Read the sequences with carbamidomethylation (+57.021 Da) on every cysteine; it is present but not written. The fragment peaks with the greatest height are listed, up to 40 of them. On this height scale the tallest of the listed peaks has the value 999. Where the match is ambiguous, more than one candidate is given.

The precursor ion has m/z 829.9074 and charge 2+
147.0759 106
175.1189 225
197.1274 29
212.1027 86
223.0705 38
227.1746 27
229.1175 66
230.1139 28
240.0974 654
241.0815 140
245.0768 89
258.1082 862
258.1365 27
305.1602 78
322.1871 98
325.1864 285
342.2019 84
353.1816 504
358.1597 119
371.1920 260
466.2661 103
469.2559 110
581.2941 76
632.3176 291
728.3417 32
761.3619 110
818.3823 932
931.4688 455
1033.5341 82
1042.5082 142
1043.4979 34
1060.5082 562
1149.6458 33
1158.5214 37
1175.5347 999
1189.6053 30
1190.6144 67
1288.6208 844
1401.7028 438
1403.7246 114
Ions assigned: 175.1189 (y1 +R); 322.1871 (y2 +F); 469.2559 (y3 +F); 632.3176 (y4 +Y); 761.3619 (y5 +E); 818.3823 (y6 +G); 931.4688 (y7 +I); 1060.5082 (y8 +E); 1175.5347 (y9 +D); 1288.6208 (y10 +L); 1401.7028 (y11 +I); 258.1082 (b2 +EQ); 371.1920 (b3 +I); 728.3417 (b6 +LDE); 305.1602 (y2-17); 240.0974 (b2-18); 241.0815 (b2-17); 353.1816 (b3-18); 466.2661 (b4-18); 581.2941 (b5-18); 230.1139 (a2); 227.1746 (internal IL); 229.1175 (internal LD); 245.0768 (internal DE); 342.2019 (internal ILD); 358.1597 (internal LDE)
Proposed peptide: EQILDEIGEYFFR (confident)
Modifications: none; Elemental formula: C77H111N17O24; Monoisotopic mass: 1657.7988 Da; Precursor error: +0.9 ppm; Cleavages seen: 11 of 12; Taxon: Bdellovibrio bacteriovorus; Precursor neutral mass: 1657.800 Da; Order not fixed by the main ion series: E1-Q2

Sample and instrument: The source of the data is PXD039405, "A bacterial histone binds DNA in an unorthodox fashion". Conditions of this sample: organism: Bdellovibrio bacteriovorus; material: cells; extract: whole cell extract; method: Q Exactive, HCD, 120 min gradient. Digestion was done with trypsin. For these spectra the fragmentation method was HCD.